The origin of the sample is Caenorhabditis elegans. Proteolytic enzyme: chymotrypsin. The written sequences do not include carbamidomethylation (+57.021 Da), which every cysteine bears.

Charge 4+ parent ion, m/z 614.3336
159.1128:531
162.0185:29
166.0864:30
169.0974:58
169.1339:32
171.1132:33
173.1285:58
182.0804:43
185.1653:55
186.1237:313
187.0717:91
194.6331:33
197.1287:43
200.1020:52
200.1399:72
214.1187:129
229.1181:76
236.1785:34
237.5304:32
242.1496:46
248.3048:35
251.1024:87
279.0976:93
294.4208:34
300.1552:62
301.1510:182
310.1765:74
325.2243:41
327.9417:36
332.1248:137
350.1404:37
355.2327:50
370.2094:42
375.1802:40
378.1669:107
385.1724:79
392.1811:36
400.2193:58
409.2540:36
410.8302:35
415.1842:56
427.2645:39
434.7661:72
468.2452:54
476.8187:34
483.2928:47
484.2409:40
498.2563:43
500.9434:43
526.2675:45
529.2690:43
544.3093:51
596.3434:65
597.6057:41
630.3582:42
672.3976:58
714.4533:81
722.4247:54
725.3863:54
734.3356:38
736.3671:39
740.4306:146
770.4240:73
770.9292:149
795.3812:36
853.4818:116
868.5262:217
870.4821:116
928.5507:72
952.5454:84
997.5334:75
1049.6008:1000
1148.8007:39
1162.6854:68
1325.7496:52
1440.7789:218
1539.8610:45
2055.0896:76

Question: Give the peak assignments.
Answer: y1 = 182.0804, y2 = 310.1765, y4 = 468.2452, y5 = 596.3434, y6 = 725.3863, y7 = 853.4818, y8 = 952.5454, y9 = 1049.6008, y10 = 1162.6854, y11 = 1325.7496, y12 = 1440.7789, y13 = 1539.8610, y13++ = 770.4240, y15++ = 870.4821, y18 = 2055.0896, b3 = 301.1510, b4 = 400.2193, b2-H2O = 169.0974, b10-NH3 = 997.5334, a2 = 159.1128, internal PV-CO = 169.1339, internal VN-CO = 186.1237, internal PV = 197.1287, internal AK = 200.1399, internal VN = 214.1187, internal DI = 229.1181, internal DY-CO = 251.1024, internal DY = 279.0976, internal PVK = 325.2243, internal VDY = 378.1669, internal DYI = 392.1811

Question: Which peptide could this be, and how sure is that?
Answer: SVNVSDISLVDYIPVKEKSAKY, 0.99

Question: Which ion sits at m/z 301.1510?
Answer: The signal at m/z 301.1510 corresponds to b3, namely the first 3 residues (SVN), charge 1+.

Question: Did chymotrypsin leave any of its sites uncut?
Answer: Yes; the enzyme missed 2, after L9 and Y12.

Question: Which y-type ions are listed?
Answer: y1, y2, y4, y5, y6, y7, y8, y9, y10, y11, y12, y13, y15 and y18.

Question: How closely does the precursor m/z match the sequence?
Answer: The m/z should be 614.3336 in theory, so the error is 0.0 ppm.